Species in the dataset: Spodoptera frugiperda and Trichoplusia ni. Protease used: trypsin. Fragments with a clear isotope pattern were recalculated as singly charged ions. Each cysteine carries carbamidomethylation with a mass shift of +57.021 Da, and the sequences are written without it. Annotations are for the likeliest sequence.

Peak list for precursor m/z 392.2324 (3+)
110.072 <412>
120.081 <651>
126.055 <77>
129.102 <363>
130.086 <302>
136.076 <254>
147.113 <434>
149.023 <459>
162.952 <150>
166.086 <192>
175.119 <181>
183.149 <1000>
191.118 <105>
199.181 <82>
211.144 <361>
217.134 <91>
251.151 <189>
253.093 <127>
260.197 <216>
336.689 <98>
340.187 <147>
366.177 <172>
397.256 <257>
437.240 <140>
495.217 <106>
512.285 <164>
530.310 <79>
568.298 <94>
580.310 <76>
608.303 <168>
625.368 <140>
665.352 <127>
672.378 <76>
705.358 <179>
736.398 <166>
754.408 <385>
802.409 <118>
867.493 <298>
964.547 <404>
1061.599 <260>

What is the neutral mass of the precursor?
By the relation M = (m/z − 1.00728) × 3, M is 1173.675 Da.

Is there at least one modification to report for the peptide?
None.

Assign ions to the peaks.
* 183.15 = a2
* 147.11 = y1
* 110.07 = imm. H
* 964.55 = y8
* 754.41 = y6
* 129.10 = y1-18
* 211.14 = b2
* 130.09 = y1-17
* 867.49 = y7
* 1061.60 = y9
* 397.26 = y3
* 260.20 = y2
* 251.15 = HL internal
* 705.36 = PLEIDH internal
* 366.18 = IDH internal
* 736.40 = y6-18
* 512.29 = y4
* 340.19 = PLE internal
* 625.37 = y5
* 437.24 = PPLE internal
* 253.09 = DH internal
* 665.35 = PPLEID internal
* 495.22 = EIDH internal
* 568.30 = PLEID internal

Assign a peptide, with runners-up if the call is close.
1) LPPLEIDHLK, 99%

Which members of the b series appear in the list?
b2.

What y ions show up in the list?
y1, y2, y3, y4, y5, y6, y7, y8 and y9.

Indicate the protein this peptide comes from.
Uncharacterized protein LOC118268974 (LOC118268974, A0A9R0D4N4, Spodoptera frugiperda), residues 1408 to 1417 (shared; other genes: 1).

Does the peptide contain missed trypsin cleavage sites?
Zero.